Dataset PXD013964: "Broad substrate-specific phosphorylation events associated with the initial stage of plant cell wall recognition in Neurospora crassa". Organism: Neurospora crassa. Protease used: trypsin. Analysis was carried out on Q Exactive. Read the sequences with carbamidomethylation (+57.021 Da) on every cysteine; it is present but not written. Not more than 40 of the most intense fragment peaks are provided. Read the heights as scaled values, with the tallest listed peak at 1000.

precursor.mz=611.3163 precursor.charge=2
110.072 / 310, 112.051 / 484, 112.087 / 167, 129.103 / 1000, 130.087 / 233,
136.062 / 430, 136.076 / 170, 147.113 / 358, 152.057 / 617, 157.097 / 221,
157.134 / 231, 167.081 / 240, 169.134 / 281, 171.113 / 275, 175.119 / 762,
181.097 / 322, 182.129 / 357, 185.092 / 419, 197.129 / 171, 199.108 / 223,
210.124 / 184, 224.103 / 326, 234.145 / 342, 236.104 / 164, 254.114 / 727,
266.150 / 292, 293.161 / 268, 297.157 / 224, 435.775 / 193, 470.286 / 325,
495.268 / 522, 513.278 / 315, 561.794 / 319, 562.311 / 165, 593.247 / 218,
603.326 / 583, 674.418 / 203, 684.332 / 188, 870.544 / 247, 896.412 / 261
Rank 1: SPS[Phospho]PVKQALSK [fairly confident, 95%]
Precursor mass error: +1.2 ppm | Share of listed intensity explained: 34% | Backbone bonds with an ion: 5 of 10 | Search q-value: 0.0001 | Organism: Neurospora crassa | Observed mass: 1220.618 Da | Stretches of unproven order: S1-P2, P4-V5, K6-L9
Interpreted peaks: y1-18 = 129.103, y1-17 = 130.087, y1 = 147.113, a2 = 157.097, b2-18 = 167.081, b2 = 185.092, y2 = 234.145, b3-98 = 254.114, y8^2 = 435.775, y9-98^2 = 470.286, y6 = 674.418, y8 = 870.544